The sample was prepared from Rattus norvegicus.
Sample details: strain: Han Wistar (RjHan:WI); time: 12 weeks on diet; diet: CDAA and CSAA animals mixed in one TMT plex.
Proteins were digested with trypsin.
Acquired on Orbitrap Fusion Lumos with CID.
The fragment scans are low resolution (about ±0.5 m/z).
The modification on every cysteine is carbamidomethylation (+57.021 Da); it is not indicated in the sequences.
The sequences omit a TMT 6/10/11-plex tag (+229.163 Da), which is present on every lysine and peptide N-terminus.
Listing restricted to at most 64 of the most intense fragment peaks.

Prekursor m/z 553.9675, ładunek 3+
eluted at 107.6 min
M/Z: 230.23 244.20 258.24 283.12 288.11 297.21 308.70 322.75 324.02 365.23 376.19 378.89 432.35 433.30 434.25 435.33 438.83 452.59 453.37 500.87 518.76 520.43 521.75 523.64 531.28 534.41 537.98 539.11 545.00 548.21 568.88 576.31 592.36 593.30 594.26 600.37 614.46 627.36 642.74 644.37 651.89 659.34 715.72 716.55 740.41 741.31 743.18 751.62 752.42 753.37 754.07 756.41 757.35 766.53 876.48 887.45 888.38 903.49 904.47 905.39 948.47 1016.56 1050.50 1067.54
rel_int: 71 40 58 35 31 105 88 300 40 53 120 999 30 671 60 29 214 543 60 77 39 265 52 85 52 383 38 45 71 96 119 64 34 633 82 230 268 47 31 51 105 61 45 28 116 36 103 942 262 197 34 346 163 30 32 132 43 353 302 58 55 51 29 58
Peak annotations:
376.19  y(1)
433.30  y(2)
593.30  y(3)
297.21  y(3)++
756.41  y(4)
378.89  y(4)++
903.49  y(5)
1016.56  y(6)
258.24  b(2)++
644.37  b(3)
322.75  b(3)++
1067.54  b(6)
534.41  b(6)++
614.46  b(7)++
642.74  b(8)++
576.31  y(3)-NH3
627.36  b(3)-NH3
740.41  b(4)-NH3
887.45  b(5)-NH3
1050.50  b(6)-NH3
452.59  b(5)++ or y(5)++
548.21  parent-H2O+++
434.25  y(2) isotope
594.26  y(3) isotope
741.31  b(4)-NH3 isotope
888.38  b(5)-NH3 isotope
Sequence: REEIFYCGK (high, 99%)
Modifications: only the fixed ones
Calculated monoisotopic mass: 1658.8856 Da
Precursor error: -3.0 ppm
Intensity explained: 57%
Bond coverage: 7 of 8
Taxon: Rattus norvegicus
Neutral mass: 1658.881 Da